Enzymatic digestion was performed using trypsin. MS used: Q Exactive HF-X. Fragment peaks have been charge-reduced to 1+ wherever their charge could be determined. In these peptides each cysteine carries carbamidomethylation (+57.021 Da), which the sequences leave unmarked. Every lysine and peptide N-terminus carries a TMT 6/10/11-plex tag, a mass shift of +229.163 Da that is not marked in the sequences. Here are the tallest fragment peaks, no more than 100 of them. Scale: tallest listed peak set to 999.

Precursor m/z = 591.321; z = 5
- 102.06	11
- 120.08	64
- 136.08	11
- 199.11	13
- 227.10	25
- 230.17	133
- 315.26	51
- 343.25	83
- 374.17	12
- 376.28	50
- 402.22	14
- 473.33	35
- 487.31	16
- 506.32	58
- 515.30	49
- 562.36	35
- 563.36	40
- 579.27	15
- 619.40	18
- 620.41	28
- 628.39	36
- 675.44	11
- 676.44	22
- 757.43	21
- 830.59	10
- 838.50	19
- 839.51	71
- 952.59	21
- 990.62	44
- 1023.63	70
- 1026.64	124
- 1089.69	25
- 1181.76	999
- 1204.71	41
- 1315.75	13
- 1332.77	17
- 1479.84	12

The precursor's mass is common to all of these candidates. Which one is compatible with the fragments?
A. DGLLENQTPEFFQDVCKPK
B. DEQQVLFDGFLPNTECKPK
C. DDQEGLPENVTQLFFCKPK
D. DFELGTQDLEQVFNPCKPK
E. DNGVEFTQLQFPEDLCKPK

A, which is DGLLENQTPEFFQDVCKPK.

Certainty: 0.99
Annotation: y1 +K 376.28 | y2 +P 473.33 | y3 +K 830.59 | y4 +C 990.62 | y5 +V 1089.69 | y6 +D 1204.71 | y7 +Q 1332.77 | y8 +F 1479.84 | b2 +DG 402.22 | b3 +L 515.30 | b4 +L 628.39 | b5 +E 757.43 | y7-NH3 1315.75 | a3 487.31 | Imm-E 102.06 | Imm-F 120.08 | whole tag 230.17